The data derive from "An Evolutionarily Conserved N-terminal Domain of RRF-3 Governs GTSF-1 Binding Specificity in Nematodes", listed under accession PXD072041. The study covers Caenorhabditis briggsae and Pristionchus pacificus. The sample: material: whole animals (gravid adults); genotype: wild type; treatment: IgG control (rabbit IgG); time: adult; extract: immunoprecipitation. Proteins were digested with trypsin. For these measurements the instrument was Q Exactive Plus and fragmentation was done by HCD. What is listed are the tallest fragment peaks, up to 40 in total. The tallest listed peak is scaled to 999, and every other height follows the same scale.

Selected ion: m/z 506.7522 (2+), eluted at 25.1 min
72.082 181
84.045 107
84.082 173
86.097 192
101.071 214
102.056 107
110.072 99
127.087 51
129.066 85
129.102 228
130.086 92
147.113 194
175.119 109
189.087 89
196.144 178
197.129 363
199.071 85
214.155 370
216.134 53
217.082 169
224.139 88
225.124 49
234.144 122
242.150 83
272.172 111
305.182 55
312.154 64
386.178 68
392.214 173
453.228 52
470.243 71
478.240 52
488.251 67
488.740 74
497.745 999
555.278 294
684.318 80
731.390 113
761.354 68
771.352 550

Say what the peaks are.
y1 = 147.11 | y2 = 234.14 | y3 = 305.18 | y4 = 392.21 | y5 = 555.28 | y6 = 684.32 | y7 = 771.35 | y7++ = 386.18 | b2 = 242.15 | y1-H2O = 129.10 | y1-NH3 = 130.09 | y2-H2O = 216.13 | b2-H2O = 224.14 | b2-NH3 = 225.12 | b3-NH3 = 312.15 | b7-H2O = 761.35 | a1 = 101.07 | a2 = 214.16 | p-H2O++ = 497.75 | internal SE-CO = 189.09 | internal SE-H2O = 199.07 | internal SE = 217.08 | E-H2O immonium = 84.05 | K-NH3 immonium = 84.08 | L/I immonium = 86.10 | E immonium = 102.06

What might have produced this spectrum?
QISEYSASK
Certainty: 0.99

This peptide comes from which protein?
Myo-1 (WBGene00117765, A0A2A6B5H4, Pristionchus pacificus), residues 1218 to 1226.

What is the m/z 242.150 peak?
The m/z 242.150 peak is b2, meaning the first 2 residues (QI), charge 1+.